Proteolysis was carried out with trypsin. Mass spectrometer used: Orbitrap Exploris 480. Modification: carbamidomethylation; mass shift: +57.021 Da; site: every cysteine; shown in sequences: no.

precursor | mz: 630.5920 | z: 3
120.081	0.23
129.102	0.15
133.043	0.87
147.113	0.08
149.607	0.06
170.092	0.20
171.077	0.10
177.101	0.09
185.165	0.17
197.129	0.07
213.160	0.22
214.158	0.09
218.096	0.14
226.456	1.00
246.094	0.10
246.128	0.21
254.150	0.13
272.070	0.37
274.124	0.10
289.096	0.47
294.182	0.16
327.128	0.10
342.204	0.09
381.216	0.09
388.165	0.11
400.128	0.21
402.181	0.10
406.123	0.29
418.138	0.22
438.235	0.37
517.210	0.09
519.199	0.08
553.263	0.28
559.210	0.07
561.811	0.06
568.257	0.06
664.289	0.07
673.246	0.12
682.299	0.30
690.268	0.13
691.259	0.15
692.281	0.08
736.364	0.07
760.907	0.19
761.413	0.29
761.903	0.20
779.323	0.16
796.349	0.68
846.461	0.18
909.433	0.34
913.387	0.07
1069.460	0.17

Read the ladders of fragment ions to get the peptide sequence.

The neutral mass calculated from the precursor m/z 630.5920 and charge 3+ is 1888.754 Da.

y ions: C-terminus first, starting mass water plus a proton (19.018):
y1 147.113: +128.095 = K
y2 294.182: +147.069 = F
y3 381.216: +87.034 = S
y4 438.235: +57.019 = G
y5 553.263: +115.028 = D
y6 682.299: +129.036 = E
y7 796.349: +114.050 = N
y8 909.433: +113.084 = L/I
y9 1069.460: +160.027 = C(+57.02)
MH+ - last y ion: 820.30 = a gap, not read here

Series: b; read from: N-terminus; start: a proton (1.007):
b2 246.094: +245.087 = a gap (could be M + N, in either order)
b3 406.123: +160.029 = C(+57.02)
b4 519.199: +113.076 = L/I
b6 690.268: +171.069 = a gap (could be G + N, in either order)

b 690.268 plus y 1069.460 differs from the neutral mass plus two protons by 131.04 = M

So far the sequence reads [245.087 Da]CL[171.069 Da]MCLNEDGSFK, with masses in place of the unread parts. Leu and Ile weigh the same, so both are written L.

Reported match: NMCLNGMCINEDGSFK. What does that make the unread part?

245.087: NM, 245.083 by calculation
171.069: NG, 171.064 by calculation
Whole peptide: calculated 1888.758 Da, measured 1888.754.

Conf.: high, 99%
Fragment matches:
mz,ion
120.081,immonium F
129.102,y1-H2O
133.043,immonium C(cam)
147.113,y1
218.096,a2
246.094,b2
294.182,y2
381.216,y3
388.165,int CLN
406.123,b3
438.235,y4
517.210,int CINE
519.199,b4
553.263,y5
664.289,y6-H2O
673.246,b6-NH3
682.299,y6
690.268,b6
779.323,y7-NH3
796.349,y7
909.433,y8
1069.460,y9